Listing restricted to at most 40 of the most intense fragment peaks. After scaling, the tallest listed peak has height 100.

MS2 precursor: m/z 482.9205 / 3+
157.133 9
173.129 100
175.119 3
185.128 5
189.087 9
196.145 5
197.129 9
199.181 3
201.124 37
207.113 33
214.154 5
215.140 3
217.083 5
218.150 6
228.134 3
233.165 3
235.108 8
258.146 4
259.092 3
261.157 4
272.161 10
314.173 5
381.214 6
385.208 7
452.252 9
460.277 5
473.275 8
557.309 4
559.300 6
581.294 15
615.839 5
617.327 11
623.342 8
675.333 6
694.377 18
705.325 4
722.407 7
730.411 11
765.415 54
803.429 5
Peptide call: SELSNLKEEIER (90%)
Modified residues: none
Chemical formula: C60H103N17O24
Calculated monoisotopic mass: 1445.7362 Da
Precursor mass error: +2.4 ppm
Backbone bonds with an ion: 5 of 11
Neutral mass: 1445.740 Da
Stretches of unproven order: S1-E2, S4-L6, E8-E11
Annotated peaks:
175.12,y1
189.09,a2
217.08,b2
559.30,y9++
615.84,y10++
675.33,y5
803.43,y6

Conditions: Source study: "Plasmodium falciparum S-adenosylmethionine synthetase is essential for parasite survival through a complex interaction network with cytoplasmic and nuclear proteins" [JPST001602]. Recorded for this sample: organism: Plasmodium falciparum; strain: NF54; extract: streptavidin pull-down of biotinylated proteins; method: nanoLC-MS/MS Orbitrap Exploris 480 DDA positive mode. Protease for the digest: trypsin. Fragmentation technique: HCD.